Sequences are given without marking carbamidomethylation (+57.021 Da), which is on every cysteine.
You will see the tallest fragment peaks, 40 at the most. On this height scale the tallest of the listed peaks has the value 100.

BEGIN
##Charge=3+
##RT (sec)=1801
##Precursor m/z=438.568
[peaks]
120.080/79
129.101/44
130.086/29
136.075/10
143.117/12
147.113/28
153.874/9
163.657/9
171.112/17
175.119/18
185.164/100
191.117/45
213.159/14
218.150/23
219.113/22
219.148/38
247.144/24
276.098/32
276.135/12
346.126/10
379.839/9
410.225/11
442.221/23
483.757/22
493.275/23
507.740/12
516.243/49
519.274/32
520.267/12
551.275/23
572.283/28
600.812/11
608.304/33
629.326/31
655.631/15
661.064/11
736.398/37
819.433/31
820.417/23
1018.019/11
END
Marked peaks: 120.080 [imm F], 129.101 [y1-18], 130.086 [y1-17], 143.117 [internal VA-28], 147.113 [y1], 171.112 [internal VA], 185.164 [a2], 191.117 [internal AF-28], 213.159 [b2], 218.150 [y2], 219.113 [internal AF], 247.144 [y4^2+], 276.135 [internal FQ], 410.225 [y7-64^2+], 442.221 [y7^2+], 493.275 [y4], 519.274 [y9-64^2+], 551.275 [y9^2+], 600.812 [y10^2+], 608.304 [y5], 736.398 [y6], 819.433 [y7-64]
Candidate sequences:
1) LVAFM[+15.9949]KDFQAK (confident, 99%)
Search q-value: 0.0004

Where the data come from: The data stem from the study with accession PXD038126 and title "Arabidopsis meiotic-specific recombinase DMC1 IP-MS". The biological source of the sample is Arabidopsis thaliana. Anti-FLAG immunoprecipitation; reduction with DTT, acrylamide alkylation, FASP trypsin digestion; nanoLC (EASY-nLC 1200, C18) coupled to Orbitrap Fusion Lumos, HCD data-dependent MS/MS; Proteome Discoverer/Mascot search with lysine ubiquitination. Recorded for this sample: treatment: anti-FLAG immunoprecipitation. The enzyme used for digestion was trypsin. The fragmentation method was HCD, and the measurements were made on Orbitrap Fusion Lumos.